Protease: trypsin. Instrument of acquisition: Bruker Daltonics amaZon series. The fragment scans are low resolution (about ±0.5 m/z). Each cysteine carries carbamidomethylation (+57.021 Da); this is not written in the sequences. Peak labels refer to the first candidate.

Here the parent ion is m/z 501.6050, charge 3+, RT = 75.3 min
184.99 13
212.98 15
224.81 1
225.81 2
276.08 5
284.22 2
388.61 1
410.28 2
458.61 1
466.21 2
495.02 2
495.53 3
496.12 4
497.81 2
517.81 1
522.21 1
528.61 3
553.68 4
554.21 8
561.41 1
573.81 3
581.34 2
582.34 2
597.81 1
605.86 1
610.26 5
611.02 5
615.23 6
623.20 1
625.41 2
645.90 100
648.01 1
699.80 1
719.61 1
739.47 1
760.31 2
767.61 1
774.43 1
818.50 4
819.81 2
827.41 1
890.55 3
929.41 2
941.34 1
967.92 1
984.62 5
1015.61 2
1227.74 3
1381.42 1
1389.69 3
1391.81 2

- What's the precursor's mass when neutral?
  1501.793 Da = 3 × (m/z − 1.00728).

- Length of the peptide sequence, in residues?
  The peptide is 13 residues long.

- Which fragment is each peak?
  276.08: y2 +EK | 890.55: y7 | 554.21: y9^2 +TD | 610.26: y10^2 +L | 645.90: y11^2 +A | 1389.69: y12 +V | 212.98: b2 +LV | 284.22: b3 +A | 984.62: b9 | 1227.74: b11 +KD | 184.99: a2

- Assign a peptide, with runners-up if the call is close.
  1. LVALTDEIEKDEK - 99%

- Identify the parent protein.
  4Fe-4S dicluster domain-containing protein (dnm_090980, A0A975BWC6), residues 1047 to 1059.

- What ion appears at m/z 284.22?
  It is b3 at m/z 284.22: the first 3 residues (LVA), charge 1+.

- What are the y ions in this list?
  y2, y7, y9, y10, y11 and y12.